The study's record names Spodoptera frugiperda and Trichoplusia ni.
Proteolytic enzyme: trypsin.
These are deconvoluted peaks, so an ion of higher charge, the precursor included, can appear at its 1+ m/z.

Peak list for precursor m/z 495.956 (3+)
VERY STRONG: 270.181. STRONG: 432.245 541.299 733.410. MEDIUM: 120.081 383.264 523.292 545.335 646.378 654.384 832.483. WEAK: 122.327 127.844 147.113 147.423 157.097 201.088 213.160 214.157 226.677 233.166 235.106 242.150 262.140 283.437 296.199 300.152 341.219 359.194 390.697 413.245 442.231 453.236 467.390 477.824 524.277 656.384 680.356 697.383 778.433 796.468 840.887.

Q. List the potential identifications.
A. QLVEAIVSTIGLDK
Certainty: 99%
Could also be: none

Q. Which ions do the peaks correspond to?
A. 733.410 is y7 | 432.245 is y4 | 541.299 is b5 | 545.335 is y5 | 523.292 is b5-H2O | 646.378 is y6 | 832.483 is y8 | 654.384 is b6 | 262.140 is y2 | 147.113 is y1 | 242.150 is b2 | 524.277 is b5-NH3 | 359.194 is STIG internal | 453.236 is b4-NH3 | 341.219 is b3 | 214.157 is a2 | 213.160 is LV internal | 201.088 is EA internal

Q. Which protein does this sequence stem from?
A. Serine/arginine repetitive matrix protein 1-like (LOC113503657, A0A7E5WMZ1, Trichoplusia ni), residues 545 to 558.

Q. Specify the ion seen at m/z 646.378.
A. m/z 646.378 is identified as y6, representing the last 6 residues (TIGLDK), charge 1+.